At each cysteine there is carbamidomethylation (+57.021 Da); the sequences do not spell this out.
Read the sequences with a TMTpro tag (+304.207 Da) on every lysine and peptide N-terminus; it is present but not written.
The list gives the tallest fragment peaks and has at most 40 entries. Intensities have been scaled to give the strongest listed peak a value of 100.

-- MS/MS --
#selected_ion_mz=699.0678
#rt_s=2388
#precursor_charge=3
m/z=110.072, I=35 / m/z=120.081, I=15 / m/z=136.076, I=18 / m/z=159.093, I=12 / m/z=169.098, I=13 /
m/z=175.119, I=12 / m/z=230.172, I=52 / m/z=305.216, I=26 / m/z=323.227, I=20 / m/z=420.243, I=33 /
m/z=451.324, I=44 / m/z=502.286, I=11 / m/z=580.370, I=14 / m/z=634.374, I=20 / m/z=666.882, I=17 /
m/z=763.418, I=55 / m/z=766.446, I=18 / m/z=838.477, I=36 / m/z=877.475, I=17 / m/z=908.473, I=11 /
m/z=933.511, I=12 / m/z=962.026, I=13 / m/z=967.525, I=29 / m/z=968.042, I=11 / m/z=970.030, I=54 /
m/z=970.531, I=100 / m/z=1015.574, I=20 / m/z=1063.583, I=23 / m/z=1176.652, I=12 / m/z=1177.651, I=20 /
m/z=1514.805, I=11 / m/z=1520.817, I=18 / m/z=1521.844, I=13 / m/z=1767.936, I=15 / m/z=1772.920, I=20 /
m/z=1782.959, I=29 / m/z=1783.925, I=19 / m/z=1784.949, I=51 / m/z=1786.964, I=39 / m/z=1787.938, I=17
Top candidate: DTLELRPAEWEK (confidence 0.90)
Theoretical neutral mass: 2094.1607 Da; Precursor error: +10.0 ppm; Neutral mass: 2094.182 Da
Annotation: 159.09 is imm. W | 305.22 is tag ion | 420.24 is b_1 | 451.32 is y_1 | 580.37 is y_2 | 634.37 is b_3 | 666.88 is y_8(2+) | 763.42 is b_4 | 766.45 is y_3 | 838.48 is y_11(2+) | 877.48 is y_4-H2O | 1015.57 is b_6-NH3 | 1063.58 is y_6

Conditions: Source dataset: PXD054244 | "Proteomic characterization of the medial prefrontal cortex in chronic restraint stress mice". The sample was obtained from Mus musculus. Experimental condition: material: medial prefrontal cortex. Proteolysis was carried out with trypsin. Acquisition was done on Orbitrap Fusion Lumos.